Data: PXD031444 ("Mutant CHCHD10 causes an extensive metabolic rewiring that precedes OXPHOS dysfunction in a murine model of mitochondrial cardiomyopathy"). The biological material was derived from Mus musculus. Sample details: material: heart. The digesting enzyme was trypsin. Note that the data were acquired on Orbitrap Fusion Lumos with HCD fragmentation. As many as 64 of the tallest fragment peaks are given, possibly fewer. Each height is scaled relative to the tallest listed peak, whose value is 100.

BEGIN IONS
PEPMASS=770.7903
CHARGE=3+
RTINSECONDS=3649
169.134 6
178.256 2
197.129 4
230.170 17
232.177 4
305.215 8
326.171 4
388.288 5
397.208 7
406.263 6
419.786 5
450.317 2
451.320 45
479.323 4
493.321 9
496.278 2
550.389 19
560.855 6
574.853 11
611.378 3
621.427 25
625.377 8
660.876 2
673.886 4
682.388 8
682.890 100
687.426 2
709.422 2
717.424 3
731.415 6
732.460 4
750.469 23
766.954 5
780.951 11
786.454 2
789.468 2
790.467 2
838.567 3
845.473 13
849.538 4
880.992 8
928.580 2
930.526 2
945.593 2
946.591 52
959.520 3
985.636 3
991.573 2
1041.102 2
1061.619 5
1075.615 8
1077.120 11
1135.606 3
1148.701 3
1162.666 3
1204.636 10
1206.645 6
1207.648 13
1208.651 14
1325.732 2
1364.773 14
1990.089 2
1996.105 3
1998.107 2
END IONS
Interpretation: (tmtpro)-TK(tmtpro)FYTDPVEAVK(tmtpro)
Estimated confidence: confident
Mods: a TMTpro tag on the N-terminus, a TMTpro tag on K2 and a TMTpro tag on K12
Theoretical neutral mass: 2309.3453 Da
Precursor error: +1.6 ppm
Share of listed intensity explained: 73%
Bonds covered: 11 of 11
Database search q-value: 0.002
Precursor neutral mass: 2309.349 Da
Specificity: one end was not made by the enzyme
Order taken from the database: none
Explained peaks: internal PV-CO 169.13 | internal PV 197.13 | whole tag 305.22 | internal PVE 326.17 | internal PVEA 397.21 | b1 406.26 | b2²⁺ 419.79 | y1 451.32 | b3²⁺ 493.32 | internal PVEAV 496.28 | y2 550.39 | b4²⁺ 574.85 | y3 621.43 | b5²⁺ 625.38 | b6-H2O²⁺ 673.89 | b6²⁺ 682.89 | b7²⁺ 731.42 | y4-H2O 732.46 | y4 750.47 | b8²⁺ 780.95 | b2 838.57 | b9²⁺ 845.47 | y5 849.54 | b10²⁺ 880.99 | y6-H2O 928.58 | b11²⁺ 930.53 | y6 946.59 | b3 985.64 | y7 1061.62 | b4 1148.70 | y8 1162.67 | y9 1325.73 | b6 1364.77